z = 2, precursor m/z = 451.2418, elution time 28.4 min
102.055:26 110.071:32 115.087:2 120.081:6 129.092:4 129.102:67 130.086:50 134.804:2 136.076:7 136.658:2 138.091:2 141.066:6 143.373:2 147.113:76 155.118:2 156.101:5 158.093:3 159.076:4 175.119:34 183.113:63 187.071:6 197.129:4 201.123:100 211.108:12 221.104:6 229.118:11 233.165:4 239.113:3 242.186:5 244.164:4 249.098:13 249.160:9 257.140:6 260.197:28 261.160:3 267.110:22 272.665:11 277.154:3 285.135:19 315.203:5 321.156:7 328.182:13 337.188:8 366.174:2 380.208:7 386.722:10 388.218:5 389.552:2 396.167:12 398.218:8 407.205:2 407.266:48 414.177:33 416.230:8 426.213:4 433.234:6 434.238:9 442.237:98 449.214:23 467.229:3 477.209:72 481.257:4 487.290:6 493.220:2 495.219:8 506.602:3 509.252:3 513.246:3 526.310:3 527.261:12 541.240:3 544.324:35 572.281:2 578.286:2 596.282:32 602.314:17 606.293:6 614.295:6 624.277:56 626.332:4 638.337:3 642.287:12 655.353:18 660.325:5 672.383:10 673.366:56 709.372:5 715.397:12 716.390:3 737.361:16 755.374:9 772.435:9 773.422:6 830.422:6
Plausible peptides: {"EVEHFLK": 0.99}
Modified residues: none
Chemical formula: C42H64N10O12
Precursor error: -1.6 ppm
Backbone bonds with an ion: 6 of 6
Stretches of unproven order: none
Ions assigned:
m/z 201.123: a(2)
m/z 442.237: precursor-H2O++
m/z 147.113: y(1)
m/z 477.209: b(4)-H2O
m/z 129.102: y(1)-H2O
m/z 624.277: b(5)-H2O
m/z 673.366: y(5)
m/z 130.086: y(1)-NH3
m/z 407.266: y(3)
m/z 544.324: y(4)
m/z 414.177: int(EHF)
m/z 110.071: Imm-H
m/z 260.197: y(2)
m/z 102.055: a(1)
m/z 267.110: int(EH)
m/z 285.135: int(HF)
m/z 655.353: y(5)-H2O
m/z 737.361: b(6)-H2O
m/z 328.182: y(5)-H2O++
m/z 249.098: int(EH-H2O)
m/z 396.167: int(EHF-H2O)
m/z 642.287: b(5)
m/z 211.108: b(2)-H2O
m/z 527.261: int(EHFL)
m/z 229.118: b(2)
m/z 272.665: y(4)++
m/z 386.722: y(6)++
m/z 755.374: b(6)
m/z 772.435: y(6)
m/z 495.219: b(4)
m/z 398.218: int(HFL)
m/z 337.188: y(5)++
m/z 120.081: Imm-F
m/z 614.295: a(5)
m/z 257.140: int(HF-CO)
m/z 242.186: y(2)-H2O
m/z 233.165: int(FL-CO)
m/z 513.246: int(VEHF)
m/z 239.113: int(EH-CO)
m/z 526.310: y(4)-H2O
m/z 261.160: int(FL)

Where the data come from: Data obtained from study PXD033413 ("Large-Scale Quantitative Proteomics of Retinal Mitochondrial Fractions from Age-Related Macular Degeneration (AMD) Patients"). Species of origin: Homo sapiens. Sample details: material: retinal pigment epithelium, organelle-enriched fraction; clinical group: no AMD (Minnesota Grading System stage 1). Proteins were proteolysed with trypsin. Measured on Orbitrap Fusion Lumos.